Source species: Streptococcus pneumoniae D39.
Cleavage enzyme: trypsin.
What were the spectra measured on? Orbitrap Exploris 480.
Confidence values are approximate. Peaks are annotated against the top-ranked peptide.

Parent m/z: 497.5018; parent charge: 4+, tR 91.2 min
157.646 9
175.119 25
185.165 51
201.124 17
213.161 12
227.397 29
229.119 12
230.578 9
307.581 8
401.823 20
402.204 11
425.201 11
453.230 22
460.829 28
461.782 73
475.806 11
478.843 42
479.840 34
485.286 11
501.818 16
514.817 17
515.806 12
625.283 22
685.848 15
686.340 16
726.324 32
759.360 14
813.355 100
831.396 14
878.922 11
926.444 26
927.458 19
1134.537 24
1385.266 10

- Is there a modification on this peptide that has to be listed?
  None.

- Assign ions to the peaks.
  y1 +R	175.119
y3 +MF	453.230
y5 +GD	625.283
y6 +T	726.324
y7 +S	813.355
y8 +I	926.444
y10 +AH	1134.537
y12²⁺ +HV	685.848
y13²⁺ +F	759.360
b2 +IV	213.161
y15-H2O²⁺	878.922
a2	185.165
internal IS	201.124
internal VE	229.119

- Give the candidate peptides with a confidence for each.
  IVEQFHVAHISTGDMFR [99%]